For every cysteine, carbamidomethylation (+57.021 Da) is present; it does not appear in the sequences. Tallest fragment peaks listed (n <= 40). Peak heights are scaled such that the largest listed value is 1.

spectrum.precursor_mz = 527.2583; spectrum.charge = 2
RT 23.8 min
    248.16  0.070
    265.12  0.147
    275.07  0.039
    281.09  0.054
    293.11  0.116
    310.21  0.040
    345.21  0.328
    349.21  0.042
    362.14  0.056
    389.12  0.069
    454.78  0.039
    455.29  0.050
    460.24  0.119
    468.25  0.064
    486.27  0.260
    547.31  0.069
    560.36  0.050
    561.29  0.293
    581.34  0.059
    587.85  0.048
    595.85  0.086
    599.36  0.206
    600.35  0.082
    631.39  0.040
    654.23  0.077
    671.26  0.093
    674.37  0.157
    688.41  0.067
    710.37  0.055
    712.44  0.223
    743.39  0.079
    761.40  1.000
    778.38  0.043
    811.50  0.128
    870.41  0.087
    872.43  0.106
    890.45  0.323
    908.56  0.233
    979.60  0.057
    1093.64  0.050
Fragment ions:
m/z 761.40: y7
m/z 345.21: y3
m/z 890.45: y8
m/z 561.29: y5
m/z 674.37: y6
m/z 265.12: a2
m/z 460.24: y4
m/z 293.11: b2
m/z 872.43: y8-H2O
m/z 743.39: y7-H2O
m/z 248.16: y2
m/z 362.14: b3-H2O
Likeliest peptide: YESLTDPTK (confidence 99%)
Molecular formula: C46H72N10O18
Monoisotopic mass: 1052.5026 Da
Share of listed intensity explained: 54%
Bond coverage: 7 of 8
Measured neutral mass: 1052.502 Da

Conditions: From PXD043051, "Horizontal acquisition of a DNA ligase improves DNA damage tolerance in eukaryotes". organism=Adineta vaga. Conditions of this sample: material: whole animal soluble protein extract. The digestion used trypsin. Recorded on timsTOF Pro.